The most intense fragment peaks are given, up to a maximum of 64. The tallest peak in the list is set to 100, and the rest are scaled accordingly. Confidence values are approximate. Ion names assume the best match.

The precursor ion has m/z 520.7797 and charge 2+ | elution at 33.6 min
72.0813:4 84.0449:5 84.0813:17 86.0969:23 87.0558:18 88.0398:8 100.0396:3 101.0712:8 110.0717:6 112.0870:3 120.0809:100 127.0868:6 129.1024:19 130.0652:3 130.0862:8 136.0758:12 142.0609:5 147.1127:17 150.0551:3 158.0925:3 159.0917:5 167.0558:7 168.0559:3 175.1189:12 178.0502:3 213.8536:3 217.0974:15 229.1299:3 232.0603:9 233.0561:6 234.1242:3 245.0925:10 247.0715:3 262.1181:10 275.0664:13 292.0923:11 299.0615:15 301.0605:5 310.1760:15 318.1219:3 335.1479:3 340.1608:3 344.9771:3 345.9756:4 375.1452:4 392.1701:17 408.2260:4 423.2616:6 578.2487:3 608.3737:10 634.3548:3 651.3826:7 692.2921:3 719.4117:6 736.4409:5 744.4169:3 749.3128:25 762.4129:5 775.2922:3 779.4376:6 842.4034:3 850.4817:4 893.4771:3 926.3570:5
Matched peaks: Imm-Q-NH3 (84.0449), Imm-K-NH3 (84.0813), Imm-L/I (86.0969), Imm-N (87.0558), Imm-Q (101.0712), Imm-F (120.0809), y1-H2O+ (129.1024), y1-NH3+ (130.0862), Imm-Y (136.0758), y1+ (147.1127), internal GK(carb) (229.1299), a2+ (234.1242), b2-NH3+ (245.0925), b2+ (262.1181), y2+ (310.1760), y3+ (423.2616), y5-NH3+ (634.3548), y5+ (651.3826), y6-NH3+ (762.4129), y6+ (779.4376), y7+ (893.4771)
Proposed sequence: FNQGK(carb)IYK (prob. 90%)
Intensity explained: 53%
Bond coverage: 6 of 7
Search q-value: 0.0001
From protein: Elongation factor-1 gamma (DPMN_094530, A0A9D4L4W7)
Protein positions: 355-362
Order taken from the database: G4-K5

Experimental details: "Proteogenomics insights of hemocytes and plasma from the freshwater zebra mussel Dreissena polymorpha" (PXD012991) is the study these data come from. The sample comes from Dreissena polymorpha. The digest was prepared with trypsin. Instrument = Q Exactive.